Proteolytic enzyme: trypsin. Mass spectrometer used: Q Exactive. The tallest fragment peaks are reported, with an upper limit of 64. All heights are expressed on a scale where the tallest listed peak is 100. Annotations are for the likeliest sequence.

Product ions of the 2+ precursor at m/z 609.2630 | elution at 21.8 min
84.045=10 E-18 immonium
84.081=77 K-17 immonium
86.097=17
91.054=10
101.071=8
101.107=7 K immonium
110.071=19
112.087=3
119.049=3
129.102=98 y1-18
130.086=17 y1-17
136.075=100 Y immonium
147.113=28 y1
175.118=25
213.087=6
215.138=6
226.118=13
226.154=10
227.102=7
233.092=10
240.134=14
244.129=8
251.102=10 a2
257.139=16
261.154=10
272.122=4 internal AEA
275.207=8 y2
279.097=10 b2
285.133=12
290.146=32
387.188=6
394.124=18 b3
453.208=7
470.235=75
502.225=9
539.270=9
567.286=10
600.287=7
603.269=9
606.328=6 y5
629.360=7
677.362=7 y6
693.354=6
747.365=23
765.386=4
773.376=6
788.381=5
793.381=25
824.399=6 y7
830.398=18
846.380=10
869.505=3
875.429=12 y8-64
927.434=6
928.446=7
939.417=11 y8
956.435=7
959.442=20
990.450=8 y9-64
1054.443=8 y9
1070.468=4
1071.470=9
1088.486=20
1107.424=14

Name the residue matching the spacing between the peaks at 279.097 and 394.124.
It works out to 115.027, which fits aspartate (D) (residue mass 115.027).

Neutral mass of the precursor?
It comes to 1216.511 Da, via (m/z − 1.00728) × 2.

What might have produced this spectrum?
YDDM[+15.9949]AEAMKK
Assignment confidence: 95%
Also possible: nothing close
Likely co-fragmented peptide: KEEGGLTPDDR, 2+, precursor 608.80. Ions: y1 (175.118) | y2 (290.146) | b3 (387.188) | y4 (502.225) | y5 (603.269) | y7 (773.376) | y8 (830.398) | b9 (927.434) | y9 (959.442) | y10 (1088.486)